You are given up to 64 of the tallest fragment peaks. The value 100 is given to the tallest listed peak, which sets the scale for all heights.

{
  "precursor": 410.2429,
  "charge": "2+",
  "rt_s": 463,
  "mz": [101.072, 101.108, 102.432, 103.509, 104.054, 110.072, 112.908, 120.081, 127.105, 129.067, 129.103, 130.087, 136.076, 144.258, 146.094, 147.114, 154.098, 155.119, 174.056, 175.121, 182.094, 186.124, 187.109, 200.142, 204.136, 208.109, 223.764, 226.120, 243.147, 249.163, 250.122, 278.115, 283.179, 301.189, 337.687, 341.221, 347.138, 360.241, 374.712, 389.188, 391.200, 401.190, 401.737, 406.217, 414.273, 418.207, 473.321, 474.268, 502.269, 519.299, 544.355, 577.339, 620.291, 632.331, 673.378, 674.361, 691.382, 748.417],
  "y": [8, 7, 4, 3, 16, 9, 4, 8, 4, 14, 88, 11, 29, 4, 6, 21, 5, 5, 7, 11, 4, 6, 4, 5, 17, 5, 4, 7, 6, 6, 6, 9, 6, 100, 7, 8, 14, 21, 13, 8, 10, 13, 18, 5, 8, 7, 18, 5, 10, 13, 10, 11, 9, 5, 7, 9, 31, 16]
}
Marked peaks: {"y1": 147.114, "y2": 204.136, "y3": 301.189, "y4": 414.273, "y5": 577.339, "y6": 691.382, "b2": 243.147, "b3": 406.217, "b4": 519.299, "b6": 673.378, "y1-18": 129.103, "y1-17": 130.087, "y2-18": 186.124, "y2-17": 187.109, "y3-18": 283.179, "y6-17": 674.361, "b2-17": 226.120, "b3-17": 389.188, "b4-17": 502.269, "a1": 101.108, "internal NY-28": 250.122, "internal NY": 278.115, "internal NYL": 391.200, "Y immonium": 136.076}
Interpretation: KNYLPGK - confident
PTMs: none | Theoretical neutral mass: 818.4650 Da | Error: +7.6 ppm | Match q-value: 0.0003 | Measured neutral mass: 818.471 Da | Order taken from the database: none

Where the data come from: The sample comes from Acididesulfobacillus acetoxydans. Proteolytic enzyme: trypsin. Instrument: Orbitrap Exploris 480, HCD.